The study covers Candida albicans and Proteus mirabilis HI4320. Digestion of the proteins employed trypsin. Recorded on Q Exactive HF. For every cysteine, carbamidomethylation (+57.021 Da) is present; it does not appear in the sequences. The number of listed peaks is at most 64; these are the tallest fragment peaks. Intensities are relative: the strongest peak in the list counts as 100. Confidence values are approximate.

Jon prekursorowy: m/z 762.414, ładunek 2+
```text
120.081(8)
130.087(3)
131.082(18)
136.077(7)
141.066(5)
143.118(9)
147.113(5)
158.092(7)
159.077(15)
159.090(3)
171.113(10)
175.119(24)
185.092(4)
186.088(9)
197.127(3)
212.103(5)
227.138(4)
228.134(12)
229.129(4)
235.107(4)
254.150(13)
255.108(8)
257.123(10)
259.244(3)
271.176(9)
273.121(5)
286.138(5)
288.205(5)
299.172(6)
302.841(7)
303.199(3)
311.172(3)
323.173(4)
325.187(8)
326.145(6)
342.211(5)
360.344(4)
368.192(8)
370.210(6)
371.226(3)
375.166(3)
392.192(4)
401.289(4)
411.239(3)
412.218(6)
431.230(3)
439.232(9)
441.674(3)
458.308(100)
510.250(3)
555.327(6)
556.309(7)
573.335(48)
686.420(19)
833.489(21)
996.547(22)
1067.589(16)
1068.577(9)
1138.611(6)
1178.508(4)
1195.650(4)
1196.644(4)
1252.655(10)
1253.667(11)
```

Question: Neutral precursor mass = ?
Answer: In daltons, 1522.813, from (m/z − 1.00728) × 2.

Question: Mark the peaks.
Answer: immonium F = 120.081; a2 = 131.082; immonium Y = 136.077; b2-H2O = 141.066; int. LG-CO = 143.118; y1-NH3 = 158.092; b2 = 159.077; int. LG = 171.113; y1 = 175.119; int. GGA = 186.088; int. LGG = 228.134; int. AY = 235.107; b3-H2O = 254.150; int. GGAA = 257.123; y2-NH3 = 271.176; int. IN[+0.9840]G = 286.138; y2 = 288.205; int. ALGG = 299.172; b4-H2O = 311.172; b5-H2O = 368.192; y3 = 401.289; b6-H2O = 439.232; y4 = 458.308; y5-NH3 = 556.309; y5 = 573.335; y6 = 686.420; y7 = 833.489; y8 = 996.547; y9 = 1067.589; y10 = 1138.611; y11 = 1195.650; y11 isotope = 1196.644; y12 = 1252.655; y12 isotope = 1253.667

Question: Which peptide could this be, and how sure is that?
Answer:
1. SALGGAAYFIN[+0.9840]GLLR, 0.99

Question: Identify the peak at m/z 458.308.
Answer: It is y4 at m/z 458.308: the last 4 residues (GLLR), charge 1+.

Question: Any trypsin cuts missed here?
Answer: None were missed.

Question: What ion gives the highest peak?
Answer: m/z 458.308 represents y4, namely the last 4 residues (GLLR), charge 1+.